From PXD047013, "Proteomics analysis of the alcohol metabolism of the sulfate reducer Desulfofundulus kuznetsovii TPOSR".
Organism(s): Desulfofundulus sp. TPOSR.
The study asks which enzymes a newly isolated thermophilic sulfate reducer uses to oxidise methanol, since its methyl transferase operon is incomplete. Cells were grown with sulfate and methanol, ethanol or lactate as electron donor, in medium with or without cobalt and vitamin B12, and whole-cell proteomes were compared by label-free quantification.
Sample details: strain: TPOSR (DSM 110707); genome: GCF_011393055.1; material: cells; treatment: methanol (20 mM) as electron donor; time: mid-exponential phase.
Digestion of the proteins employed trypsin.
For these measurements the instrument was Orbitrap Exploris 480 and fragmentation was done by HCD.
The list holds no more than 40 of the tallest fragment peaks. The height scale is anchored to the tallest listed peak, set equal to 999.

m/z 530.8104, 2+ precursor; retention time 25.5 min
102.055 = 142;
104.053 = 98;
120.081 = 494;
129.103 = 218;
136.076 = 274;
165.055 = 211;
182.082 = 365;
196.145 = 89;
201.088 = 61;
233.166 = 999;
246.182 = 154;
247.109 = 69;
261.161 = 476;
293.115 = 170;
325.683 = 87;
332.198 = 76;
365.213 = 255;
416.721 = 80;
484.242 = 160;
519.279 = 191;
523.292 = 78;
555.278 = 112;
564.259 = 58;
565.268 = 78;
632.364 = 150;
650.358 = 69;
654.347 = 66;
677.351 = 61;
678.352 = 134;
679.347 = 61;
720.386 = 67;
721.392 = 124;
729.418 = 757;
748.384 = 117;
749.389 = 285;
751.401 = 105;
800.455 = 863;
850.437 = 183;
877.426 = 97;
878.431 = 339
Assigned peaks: y2 +VK (246.182); y5 +TGD (519.279); y6 +L (632.364); y7 +P (729.418); y7^2+ (365.213); y8 +A (800.455); b2 +FI (261.161); b3 +A (332.198); y1-18 (129.103); a2 (233.166); internal-PLTGD (484.242); F immonium (120.081)
Candidate: FIAPLTGDVK - 0.99
PTMs: none
Precursor mass error: +9.2 ppm
Intensity explained: 57%
Bonds covered: 5 of 9
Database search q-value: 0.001
Residues whose order the peaks leave open: F1-I2, T6-D8, V9-K10